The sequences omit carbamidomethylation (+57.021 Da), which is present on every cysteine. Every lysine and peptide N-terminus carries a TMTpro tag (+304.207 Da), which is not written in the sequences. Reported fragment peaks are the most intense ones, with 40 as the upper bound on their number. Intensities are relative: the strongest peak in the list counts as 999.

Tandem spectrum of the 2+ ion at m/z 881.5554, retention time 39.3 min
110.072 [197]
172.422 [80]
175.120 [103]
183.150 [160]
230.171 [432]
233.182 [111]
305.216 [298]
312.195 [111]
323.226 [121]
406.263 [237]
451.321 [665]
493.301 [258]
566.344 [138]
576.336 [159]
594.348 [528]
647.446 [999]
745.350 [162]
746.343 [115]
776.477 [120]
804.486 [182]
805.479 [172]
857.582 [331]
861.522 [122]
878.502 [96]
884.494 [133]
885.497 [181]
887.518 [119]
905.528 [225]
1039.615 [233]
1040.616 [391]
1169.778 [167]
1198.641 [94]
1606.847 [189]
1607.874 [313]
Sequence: TSTPLTPLPVK (confidence 99%)
Modified residues: only the fixed ones
Formula: C69[13C]14H142N14[15N]4O22
Monoisotopic mass: 1761.0897 Da
Share of listed intensity explained: 54%
Protein: [F-actin]-monooxygenase MICAL3 (Mical3, Q8CJ19)
Organism: Mus musculus
Precursor neutral mass: 1761.096 Da
Residues the ladder does not order: P4-L5, P7-L8, P9-V10
Annotated peaks:
647.446	y_3+
451.321	y_1+
594.348	b_3+
857.582	y_5+
305.216	tag ion
493.301	b_2+
406.263	b_1+
905.528	b_6+
804.486	b_5+
576.336	b_3-H2O+
566.344	a_3+
887.518	b_6-H2O+
312.195	internal TPL

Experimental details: Source species: Mus musculus. Conditions of this sample: material: medial prefrontal cortex. The proteins were cleaved with trypsin. MS used: Orbitrap Fusion Lumos.